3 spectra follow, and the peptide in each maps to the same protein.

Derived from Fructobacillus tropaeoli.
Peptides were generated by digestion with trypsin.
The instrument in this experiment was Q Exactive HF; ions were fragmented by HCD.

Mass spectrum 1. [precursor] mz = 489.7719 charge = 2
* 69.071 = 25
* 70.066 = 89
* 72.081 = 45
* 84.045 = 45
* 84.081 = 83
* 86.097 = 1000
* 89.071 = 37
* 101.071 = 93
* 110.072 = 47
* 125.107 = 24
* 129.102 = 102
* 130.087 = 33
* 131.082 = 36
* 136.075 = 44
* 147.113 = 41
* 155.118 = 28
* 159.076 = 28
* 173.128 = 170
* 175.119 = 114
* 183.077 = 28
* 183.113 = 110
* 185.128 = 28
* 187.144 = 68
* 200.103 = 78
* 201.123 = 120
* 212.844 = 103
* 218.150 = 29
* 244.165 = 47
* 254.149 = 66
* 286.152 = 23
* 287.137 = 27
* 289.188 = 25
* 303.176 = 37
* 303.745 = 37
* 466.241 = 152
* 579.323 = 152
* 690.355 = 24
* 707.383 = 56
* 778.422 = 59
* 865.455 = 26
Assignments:
m/z 175.12: y1
m/z 303.18: y2
m/z 466.24: y3
m/z 579.32: y4
m/z 707.38: y5
m/z 778.42: y6
m/z 865.46: y7
m/z 201.12: b2
m/z 286.15: y2-NH3
m/z 690.36: y5-NH3
m/z 183.11: b2-H2O
m/z 254.15: b3-H2O
m/z 173.13: a2
m/z 244.17: a3
m/z 131.08: SA-CO internal
m/z 159.08: SA internal
m/z 200.10: AQ internal
m/z 287.14: SAQ internal
m/z 84.05: immonium Q-NH3
m/z 86.10: immonium L/I
m/z 101.07: immonium Q
m/z 136.08: immonium Y
Candidate peptides:
  LSAQLYQR, probability 99%

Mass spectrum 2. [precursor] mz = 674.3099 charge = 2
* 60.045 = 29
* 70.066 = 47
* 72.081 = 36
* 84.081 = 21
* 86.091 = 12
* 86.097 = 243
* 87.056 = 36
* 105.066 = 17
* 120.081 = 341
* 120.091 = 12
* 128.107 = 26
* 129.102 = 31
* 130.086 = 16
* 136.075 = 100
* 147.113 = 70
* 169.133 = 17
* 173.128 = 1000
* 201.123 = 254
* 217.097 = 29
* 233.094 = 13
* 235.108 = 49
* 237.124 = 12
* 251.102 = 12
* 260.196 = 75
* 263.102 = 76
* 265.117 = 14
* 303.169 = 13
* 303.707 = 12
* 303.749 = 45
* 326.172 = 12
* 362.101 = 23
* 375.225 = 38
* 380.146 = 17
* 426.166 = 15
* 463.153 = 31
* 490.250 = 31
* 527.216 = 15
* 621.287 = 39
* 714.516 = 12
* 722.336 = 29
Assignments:
m/z 147.11: y1
m/z 260.20: y2
m/z 375.23: y3
m/z 490.25: y4
m/z 621.29: y5
m/z 722.34: y6
m/z 201.12: b2
m/z 129.10: y1-H2O
m/z 130.09: y1-NH3
m/z 60.05: a1
m/z 173.13: a2
m/z 233.09: TM internal
m/z 235.11: FD-CO internal
m/z 237.12: YT-CO internal
m/z 263.10: FD internal
m/z 265.12: YT internal
m/z 362.10: MDD internal
m/z 380.15: DYT internal
m/z 426.17: FDY internal
m/z 527.22: FDYT internal
m/z 84.08: immonium K-NH3
m/z 86.10: immonium L/I
m/z 120.08: immonium F
m/z 136.08: immonium Y
Candidate peptides:
  SIFDYTMDDIK, probability 99%

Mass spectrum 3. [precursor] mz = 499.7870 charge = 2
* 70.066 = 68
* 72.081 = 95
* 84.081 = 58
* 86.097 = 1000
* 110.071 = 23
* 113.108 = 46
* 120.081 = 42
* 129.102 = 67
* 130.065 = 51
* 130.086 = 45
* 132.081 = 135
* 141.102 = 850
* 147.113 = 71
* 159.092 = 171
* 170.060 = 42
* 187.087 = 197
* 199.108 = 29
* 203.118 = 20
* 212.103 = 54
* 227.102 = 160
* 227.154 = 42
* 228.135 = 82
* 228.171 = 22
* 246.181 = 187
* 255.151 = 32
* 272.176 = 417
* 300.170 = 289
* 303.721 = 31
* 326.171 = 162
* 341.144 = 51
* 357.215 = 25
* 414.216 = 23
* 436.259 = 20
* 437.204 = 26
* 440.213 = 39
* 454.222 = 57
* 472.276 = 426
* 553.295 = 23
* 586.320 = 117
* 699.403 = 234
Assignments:
m/z 147.11: y1
m/z 246.18: y2
m/z 472.28: y4
m/z 586.32: y5
m/z 699.40: y6
m/z 300.17: b2
m/z 129.10: y1-H2O
m/z 130.09: y1-NH3
m/z 228.17: y2-H2O
m/z 357.22: y3-H2O
m/z 272.18: a2
m/z 199.11: PE-CO internal
m/z 212.10: NP internal
m/z 227.10: PE internal
m/z 228.14: LN internal
m/z 326.17: PEV internal
m/z 341.14: NPE internal
m/z 414.22: WLN internal
m/z 440.21: NPEV internal
m/z 70.07: immonium P
m/z 72.08: immonium V
m/z 84.08: immonium K-NH3
m/z 86.10: immonium L/I
m/z 159.09: immonium W
Candidate peptides:
  LWLNPEVK, probability 99%

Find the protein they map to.
Thymidylate synthase (thyA, A0ABM9MZU8).

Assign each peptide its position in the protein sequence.
LSAQLYQR (215-222), LWLNPEVK (286-293), SIFDYTMDDIK (294-304).

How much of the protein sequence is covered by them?
Of the 320 residues in the protein, the peptides cover 27, or 8%.